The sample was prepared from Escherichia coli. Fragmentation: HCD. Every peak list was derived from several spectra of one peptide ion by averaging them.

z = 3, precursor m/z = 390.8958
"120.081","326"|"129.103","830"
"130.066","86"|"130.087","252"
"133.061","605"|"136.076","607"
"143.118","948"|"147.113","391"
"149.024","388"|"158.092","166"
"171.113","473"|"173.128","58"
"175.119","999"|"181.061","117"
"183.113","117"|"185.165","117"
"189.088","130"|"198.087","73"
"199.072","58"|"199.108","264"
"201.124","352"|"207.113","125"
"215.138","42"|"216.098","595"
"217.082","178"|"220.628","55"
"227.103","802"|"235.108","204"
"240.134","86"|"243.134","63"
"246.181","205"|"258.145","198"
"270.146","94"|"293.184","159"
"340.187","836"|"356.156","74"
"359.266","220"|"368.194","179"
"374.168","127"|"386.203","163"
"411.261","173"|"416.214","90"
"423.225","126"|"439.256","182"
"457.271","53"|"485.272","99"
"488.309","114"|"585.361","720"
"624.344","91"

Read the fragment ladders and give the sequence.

For the precursor at m/z 390.8958 in charge state 3+, the neutral mass is 1169.666 Da.

y series, C-terminal end first, starting from the mass of water plus a proton (19.018):
y1 147.113: +128.095 = K
y2 246.181: +99.068 = V
y3 359.266: +113.085 = L/I
y4 488.309: +129.043 = E
y5 585.361: +97.052 = P
Gap between the last y ion and the whole peptide (MH+): 585.31 = a gap of unknown composition

The b series is read from the N-terminus and starts from a proton (1.007):
b2 171.113: +170.106 = a gap (could be A + V, or G + L/I, in either order)
b3 258.145: +87.032 = S
b4 386.203: +128.058 = Q
b5 485.272: +99.069 = V

Given the precursor mass, the b ion at 485.272 and the y ion at 585.361 break bonds that are 101.05 apart: T

These singly charged ions give only part of the sequence: <gap 170.106>SQVTPELVK. Leu and Ile weigh the same, so both are written L.

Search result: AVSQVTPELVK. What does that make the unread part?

- AV: calculated 170.106, observed 170.106
The peptide's calculated mass is 1169.666 Da.

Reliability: 99%
Interpreted peaks: {"y1-H2O": 129.10, "y1-NH3": 130.09, "a2": 143.12, "y1": 147.11, "b2": 171.11, "b3-H2O": 240.13, "y2": 246.18, "b3": 258.15, "y5++": 293.18, "internal-PEL": 340.19, "y3": 359.27, "b4-H2O": 368.19, "b4": 386.20, "internal-SQVT": 416.21, "internal-PELV": 439.26, "y8++": 457.27, "b5": 485.27, "y4": 488.31, "y5": 585.36}